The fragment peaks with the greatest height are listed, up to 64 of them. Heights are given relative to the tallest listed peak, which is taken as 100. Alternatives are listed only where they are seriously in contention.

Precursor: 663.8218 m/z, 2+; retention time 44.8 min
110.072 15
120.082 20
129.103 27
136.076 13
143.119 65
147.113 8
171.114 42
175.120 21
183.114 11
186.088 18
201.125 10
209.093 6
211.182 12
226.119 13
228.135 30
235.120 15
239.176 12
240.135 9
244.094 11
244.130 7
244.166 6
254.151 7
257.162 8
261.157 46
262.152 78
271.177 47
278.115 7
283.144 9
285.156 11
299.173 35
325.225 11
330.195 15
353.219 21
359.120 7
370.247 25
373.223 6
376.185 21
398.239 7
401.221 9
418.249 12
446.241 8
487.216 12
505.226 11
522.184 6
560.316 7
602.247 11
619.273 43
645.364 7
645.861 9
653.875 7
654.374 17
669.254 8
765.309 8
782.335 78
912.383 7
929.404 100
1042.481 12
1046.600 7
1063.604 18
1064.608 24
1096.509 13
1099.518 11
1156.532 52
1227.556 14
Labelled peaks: 147.113 -> y1; 261.157 -> y2; 376.185 -> y3; 505.226 -> y4; 619.273 -> y5; 782.335 -> y6; 929.404 -> y7; 1042.481 -> y8; 1099.518 -> y9; 1156.532 -> y10; 1227.556 -> y11; 171.114 -> b2; 228.135 -> b3; 285.156 -> b4; 398.239 -> b5; 129.103 -> y1-H2O; 244.130 -> y2-NH3; 487.216 -> y4-H2O; 602.247 -> y5-NH3; 765.309 -> y6-NH3; 912.383 -> y7-NH3; 143.119 -> a2; 257.162 -> a4; 370.247 -> a5; 186.088 -> int(AGG); 244.094 -> int(NE); 278.115 -> int(YN); 299.173 -> int(AGGL); 359.120 -> int(NED); 522.184 -> int(YNED); 120.082 -> immonium F; 136.076 -> immonium Y
Match: VAGGLFYNEDNK
Probability: 99%
Formula: C59H87N15O20
Calculated monoisotopic mass: 1325.6252 Da
Precursor error: +2.9 ppm
Explained intensity: 62%
Source protein: Kelch-like protein 40 (KLHL40, Q2TBA0)
Protein positions: 363-374
Order not shown by the fragments: none

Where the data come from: This one is from Homo sapiens. Precursors were fragmented using HCD.